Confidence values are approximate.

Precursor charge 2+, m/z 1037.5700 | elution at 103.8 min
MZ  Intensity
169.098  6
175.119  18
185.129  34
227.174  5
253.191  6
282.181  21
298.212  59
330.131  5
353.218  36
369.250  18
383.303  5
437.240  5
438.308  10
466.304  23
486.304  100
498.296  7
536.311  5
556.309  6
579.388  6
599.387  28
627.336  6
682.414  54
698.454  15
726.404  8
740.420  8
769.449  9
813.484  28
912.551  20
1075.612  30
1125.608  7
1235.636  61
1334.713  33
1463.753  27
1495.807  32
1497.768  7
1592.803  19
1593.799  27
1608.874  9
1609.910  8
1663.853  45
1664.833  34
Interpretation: LALIAEEVC(+57.02)YVDVIPTIR
Assignment confidence: confident
Other contenders: none close
Calculated mass: 2073.1180 Da; Precursor error: +3.6 ppm; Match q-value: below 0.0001; Source protein: glucan endo-1,3-beta-D-glucosidase (LOC101257148, A0A3Q7FJX9); Protein's organism: Solanum lycopersicum; Precursor neutral mass: 2073.125 Da; Order not fixed by the main ion series: L1-A2, P15-I17
Fragment matches: y1 (175.12), y4 (486.30), y5 (599.39), y6 (698.45), y7 (813.48), y8 (912.55), y9 (1075.61), y10 (1235.64), y11 (1334.71), y12 (1463.75), y13 (1592.80), y14 (1663.85), b2 (185.13), b3 (298.21), b7 (740.42), int LI (227.17), int AEE (330.13), int ALIA (369.25), y13 M+1 (1593.80)

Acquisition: Source species: Solanum lycopersicum. Conditions of this sample: strain: Micro-Tom; material: stamens from 10 mm floral buds. The protease here was trypsin. Instrument: Q Exactive.